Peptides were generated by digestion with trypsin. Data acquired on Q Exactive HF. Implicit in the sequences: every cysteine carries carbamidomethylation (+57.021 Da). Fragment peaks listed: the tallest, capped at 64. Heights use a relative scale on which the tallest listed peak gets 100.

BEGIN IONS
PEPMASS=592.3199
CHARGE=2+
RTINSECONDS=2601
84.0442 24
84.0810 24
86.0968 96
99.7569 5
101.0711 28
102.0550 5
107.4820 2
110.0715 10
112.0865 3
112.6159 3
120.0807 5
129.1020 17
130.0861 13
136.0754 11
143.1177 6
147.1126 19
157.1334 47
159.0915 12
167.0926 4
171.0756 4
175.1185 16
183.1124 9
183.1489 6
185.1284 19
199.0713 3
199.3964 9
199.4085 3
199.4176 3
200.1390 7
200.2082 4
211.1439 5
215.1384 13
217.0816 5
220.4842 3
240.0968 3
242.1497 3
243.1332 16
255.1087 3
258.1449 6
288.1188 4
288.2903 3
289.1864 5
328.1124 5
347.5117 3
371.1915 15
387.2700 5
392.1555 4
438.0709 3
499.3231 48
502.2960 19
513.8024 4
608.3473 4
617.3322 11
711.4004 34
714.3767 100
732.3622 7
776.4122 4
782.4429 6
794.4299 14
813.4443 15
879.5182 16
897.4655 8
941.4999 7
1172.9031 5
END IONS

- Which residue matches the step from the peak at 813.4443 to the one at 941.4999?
  The gap equals 128.0556 and corresponds to glutamine (Q), which has a residue mass of 128.0586.

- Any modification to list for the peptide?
  No.

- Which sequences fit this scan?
  - LEQVPDDVIR (confident)

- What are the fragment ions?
  imm. E-H2O at 84.0442, imm. L/I at 86.0968, imm. Q at 101.0711, imm. E at 102.0550, imm. R-NH3 at 112.0865, y1 at 175.1185, a2 at 215.1384, b2 at 243.1332, internal PDD at 328.1124, b3 at 371.1915, y3 at 387.2700, y4 at 502.2960, y6 at 714.3767, y7 at 813.4443, y8 at 941.4999

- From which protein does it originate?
  Cell polarity protein (A0A3Q0KJY9), residues 25 to 34; number of other genes with the same peptide: 2.